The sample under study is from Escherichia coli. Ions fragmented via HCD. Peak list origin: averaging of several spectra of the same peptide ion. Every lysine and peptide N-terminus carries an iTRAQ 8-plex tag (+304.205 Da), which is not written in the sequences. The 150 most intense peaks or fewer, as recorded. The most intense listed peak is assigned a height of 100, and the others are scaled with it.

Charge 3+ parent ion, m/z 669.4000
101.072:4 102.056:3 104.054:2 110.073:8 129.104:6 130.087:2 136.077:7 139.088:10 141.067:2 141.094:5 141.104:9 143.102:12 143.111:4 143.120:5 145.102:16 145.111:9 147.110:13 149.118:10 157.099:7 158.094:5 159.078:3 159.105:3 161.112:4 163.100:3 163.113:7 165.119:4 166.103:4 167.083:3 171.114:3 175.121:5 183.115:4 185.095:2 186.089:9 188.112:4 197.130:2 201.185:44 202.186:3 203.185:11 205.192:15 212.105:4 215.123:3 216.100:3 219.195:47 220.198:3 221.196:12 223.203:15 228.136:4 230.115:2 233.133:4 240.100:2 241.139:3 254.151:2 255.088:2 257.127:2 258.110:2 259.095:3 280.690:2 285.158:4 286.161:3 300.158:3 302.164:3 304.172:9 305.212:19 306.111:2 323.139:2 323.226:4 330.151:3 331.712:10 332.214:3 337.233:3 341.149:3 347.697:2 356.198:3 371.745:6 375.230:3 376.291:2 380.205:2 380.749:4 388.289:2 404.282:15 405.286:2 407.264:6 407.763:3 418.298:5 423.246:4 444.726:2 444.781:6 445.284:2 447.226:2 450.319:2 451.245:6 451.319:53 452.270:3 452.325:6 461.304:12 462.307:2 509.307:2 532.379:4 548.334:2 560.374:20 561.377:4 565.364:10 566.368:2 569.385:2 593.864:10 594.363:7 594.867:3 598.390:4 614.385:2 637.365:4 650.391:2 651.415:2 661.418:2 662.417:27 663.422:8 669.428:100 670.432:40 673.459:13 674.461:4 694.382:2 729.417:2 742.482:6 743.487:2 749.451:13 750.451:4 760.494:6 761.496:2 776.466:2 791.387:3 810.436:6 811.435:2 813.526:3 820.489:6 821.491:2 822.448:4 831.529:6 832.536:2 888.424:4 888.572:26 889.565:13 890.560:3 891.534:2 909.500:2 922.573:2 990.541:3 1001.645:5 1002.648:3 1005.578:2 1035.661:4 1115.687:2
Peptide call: VGVLSAGINAASPNK
How sure: 99%
Competing matches: -
Modified residues: only the fixed ones
Elemental formula: C74[13C]14H152N24[15N]2O26
Share of listed intensity explained: 30%
Backbone bonds with an ion: 13 of 14
From protein: Maltose/maltodextrin-binding periplasmic protein (malE, P0AEX9)
Explained peaks:
| m/z | ion |
|---|---|
| 451.319 | y1 |
| 662.417 | y3 |
| 560.374 | b3 |
| 305.212 | whole tag |
| 404.282 | b1 |
| 749.451 | y4 |
| 673.459 | b4 |
| 461.304 | b2 |
| 331.712 | y3++ |
| 565.364 | y2 |
| 663.422 | y3 isotope |
| 742.482 | b5-H2O |
| 760.494 | b5 |
| 831.529 | b6 |
| 820.489 | y5 |
| 452.325 | y1 isotope |
| 1001.645 | b8 |
| 212.105 | int. AAS-H2O |
| 532.379 | a3 |
| 561.377 | b3 isotope |
| 674.461 | b4 isotope |
| 750.451 | y4 isotope |
| 285.158 | int. GIN |
| 813.526 | b6-H2O |
| 356.198 | int. AGIN |
| 216.100 | int. SAG |
| 332.214 | y3++ isotope |
| 1002.648 | b8 isotope |
| 375.230 | y4++ |
| 566.368 | y2 isotope |
| 1115.687 | b9 |
| 230.115 | int. AAS |
| 1005.578 | y7 |
| 548.334 | y2-NH3 |
| 821.491 | y5 isotope |
| 832.536 | b6 isotope |
| 891.534 | y6 |
| 462.307 | b2 isotope |
| 761.496 | b5 isotope |
| 257.127 | int. NAA |
| 743.487 | b5-H2O isotope |
| 405.286 | b1 isotope |
| 376.291 | a1 |